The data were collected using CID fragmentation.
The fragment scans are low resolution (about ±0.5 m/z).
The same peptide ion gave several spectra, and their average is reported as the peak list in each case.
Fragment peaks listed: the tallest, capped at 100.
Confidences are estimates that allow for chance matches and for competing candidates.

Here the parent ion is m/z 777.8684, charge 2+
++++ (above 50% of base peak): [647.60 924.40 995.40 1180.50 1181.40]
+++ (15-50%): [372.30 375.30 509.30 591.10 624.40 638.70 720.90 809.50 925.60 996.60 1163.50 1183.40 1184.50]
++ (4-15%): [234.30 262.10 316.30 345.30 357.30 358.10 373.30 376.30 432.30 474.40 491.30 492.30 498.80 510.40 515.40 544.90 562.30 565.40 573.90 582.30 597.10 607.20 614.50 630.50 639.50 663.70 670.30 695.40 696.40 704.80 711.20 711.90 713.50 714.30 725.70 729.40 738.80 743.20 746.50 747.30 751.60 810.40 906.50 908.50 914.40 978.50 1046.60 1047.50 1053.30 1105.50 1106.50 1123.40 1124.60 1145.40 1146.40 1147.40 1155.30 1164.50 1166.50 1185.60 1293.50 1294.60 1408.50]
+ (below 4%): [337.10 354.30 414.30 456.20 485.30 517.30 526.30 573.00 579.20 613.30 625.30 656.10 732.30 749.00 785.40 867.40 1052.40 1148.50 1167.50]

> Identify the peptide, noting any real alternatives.
NFIGQADNADHPQK
How sure: confident, 99%

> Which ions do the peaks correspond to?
{"a2": 234.30, "b2": 262.10, "y3-H2O": 354.30, "b3-H2O": 357.30, "y3": 372.30, "y3 iso1": 373.30, "b3": 375.30, "b3 iso1": 376.30, "b4-H2O": 414.30, "b4": 432.30, "y4-H2O": 491.30, "y4": 509.30, "y4 iso1": 510.40, "y11²⁺": 591.10, "y5-NH3": 607.20, "b6-H2O": 613.30, "b6-NH3": 614.50, "y5": 624.40, "y5 iso1": 625.30, "y12²⁺": 647.60, "y6": 695.40, "y6 iso1": 696.40, "y13²⁺": 720.90, "b7-NH3": 729.40, "b7": 746.50, "y7": 809.50, "y7 iso1": 810.40, "y8-H2O": 906.50, "b9-NH3": 914.40, "y8": 924.40, "y8 iso1": 925.60, "y9-NH3": 978.50, "y9": 995.40, "y9 iso1": 996.60, "b10": 1046.60, "b10 iso1": 1047.50, "y10-H2O": 1105.50, "y10-NH3": 1106.50, "y10": 1123.40, "y10 iso1": 1124.60, "y11-NH3": 1163.50, "y11-NH3 iso1": 1164.50, "b11-NH3": 1166.50, "b11-NH3 iso1": 1167.50, "y11": 1180.50, "y11 iso1": 1181.40, "b11": 1183.40, "b11 iso1": 1184.50, "y12": 1293.50, "y12 iso1": 1294.60, "b13": 1408.50}